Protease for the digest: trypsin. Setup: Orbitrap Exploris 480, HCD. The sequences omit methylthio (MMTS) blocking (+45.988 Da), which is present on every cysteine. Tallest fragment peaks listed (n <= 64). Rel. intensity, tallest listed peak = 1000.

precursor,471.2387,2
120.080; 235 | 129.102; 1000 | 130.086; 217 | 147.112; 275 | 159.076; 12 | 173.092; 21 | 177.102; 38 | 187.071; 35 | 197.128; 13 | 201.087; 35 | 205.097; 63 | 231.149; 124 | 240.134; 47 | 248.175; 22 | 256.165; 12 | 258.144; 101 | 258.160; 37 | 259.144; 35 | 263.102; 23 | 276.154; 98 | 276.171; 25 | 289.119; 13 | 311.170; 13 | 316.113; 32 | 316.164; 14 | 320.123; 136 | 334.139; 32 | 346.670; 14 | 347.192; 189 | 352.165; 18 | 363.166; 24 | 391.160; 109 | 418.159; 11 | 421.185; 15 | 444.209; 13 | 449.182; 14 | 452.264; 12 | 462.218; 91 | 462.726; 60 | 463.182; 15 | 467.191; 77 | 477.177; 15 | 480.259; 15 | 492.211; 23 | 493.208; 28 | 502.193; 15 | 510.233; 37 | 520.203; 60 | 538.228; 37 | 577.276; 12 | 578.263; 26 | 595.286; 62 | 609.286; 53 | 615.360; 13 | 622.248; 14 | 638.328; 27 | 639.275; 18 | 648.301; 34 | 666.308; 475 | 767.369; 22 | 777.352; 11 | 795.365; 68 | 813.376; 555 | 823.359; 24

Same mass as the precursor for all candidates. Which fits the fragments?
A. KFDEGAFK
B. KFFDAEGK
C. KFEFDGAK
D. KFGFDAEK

The answer is D. b and y ion matches: 6 for A, 5 for B, 5 for C and 11 for D.

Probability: 0.99
Peak labels: {"y1": 147.112, "y2": 276.154, "y3": 347.192, "y4": 462.218, "y5": 609.286, "y6": 666.308, "y7": 813.376, "b2": 276.171, "b4": 480.259, "b5": 595.286, "b7": 795.365, "y1-H2O": 129.102, "y1-NH3": 130.086, "y2-H2O": 258.144, "y4-H2O": 444.209, "y6-H2O": 648.301, "b2-H2O": 258.160, "b2-NH3": 259.144, "b3-NH3": 316.164, "b5-H2O": 577.276, "b5-NH3": 578.263, "b7-H2O": 777.352, "a2": 248.175, "a4": 452.264, "a7": 767.369, "precursor-NH3++": 462.726, "DA-CO internal": 159.076, "AE-CO internal": 173.092, "FG-CO internal": 177.102, "DA internal": 187.071, "AE internal": 201.087, "FG internal": 205.097, "FD internal": 263.102, "DAE internal": 316.113, "GFD internal": 320.123, "FDA internal": 334.139, "FGF internal": 352.165, "GFDA internal": 391.160, "FDAE internal": 463.182, "FGFD internal": 467.191, "Imm-F": 120.080}